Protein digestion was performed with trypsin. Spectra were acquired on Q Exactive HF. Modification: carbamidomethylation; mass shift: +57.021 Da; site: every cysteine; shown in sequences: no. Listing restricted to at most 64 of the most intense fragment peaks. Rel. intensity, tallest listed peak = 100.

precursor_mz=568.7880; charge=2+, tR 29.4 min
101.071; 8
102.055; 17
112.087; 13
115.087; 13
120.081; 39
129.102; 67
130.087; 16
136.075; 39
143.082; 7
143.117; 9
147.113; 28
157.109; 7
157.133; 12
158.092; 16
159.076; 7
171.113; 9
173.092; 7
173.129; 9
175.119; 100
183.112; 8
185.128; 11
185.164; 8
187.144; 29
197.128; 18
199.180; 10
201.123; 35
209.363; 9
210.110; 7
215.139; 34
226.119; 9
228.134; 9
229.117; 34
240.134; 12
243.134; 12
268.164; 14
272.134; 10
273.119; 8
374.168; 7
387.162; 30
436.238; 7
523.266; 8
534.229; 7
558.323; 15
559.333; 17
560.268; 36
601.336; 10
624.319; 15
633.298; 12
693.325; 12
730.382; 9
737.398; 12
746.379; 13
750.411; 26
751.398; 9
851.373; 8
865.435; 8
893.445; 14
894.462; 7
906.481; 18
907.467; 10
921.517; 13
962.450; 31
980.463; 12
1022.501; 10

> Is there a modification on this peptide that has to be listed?
The answer is no.

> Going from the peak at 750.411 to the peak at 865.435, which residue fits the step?
The two peaks differ by 115.024; this matches aspartate (D), residue mass 115.027.

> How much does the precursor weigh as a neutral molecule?
1135.561 Da, the result of (m/z minus 1.00728) times 2.

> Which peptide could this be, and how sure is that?
RDDFVITDR
Estimated probability: 99%
Other contenders: -

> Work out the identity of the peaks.
- immonium R-NH3, 112.087
- immonium F, 120.081
- y1-H2O, 157.109
- y1-NH3, 158.092
- y1, 175.119
- b2, 272.134
- y2-NH3, 273.119
- y3-NH3, 374.168
- b3, 387.162
- b4, 534.229
- precursor-NH3++, 560.268
- b5, 633.298
- b6, 746.379
- y6, 750.411
- y7, 865.435
- b8, 962.450
- y8, 980.463

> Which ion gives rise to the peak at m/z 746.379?
m/z 746.379 is labelled b6, which refers to the first 6 residues (RDDFVI), charge 1+.

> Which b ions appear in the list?
b2, b3, b4, b5, b6 and b8.

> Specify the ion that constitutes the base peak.
That peak, m/z 175.119, is y1: the last residue (R), charge 1+.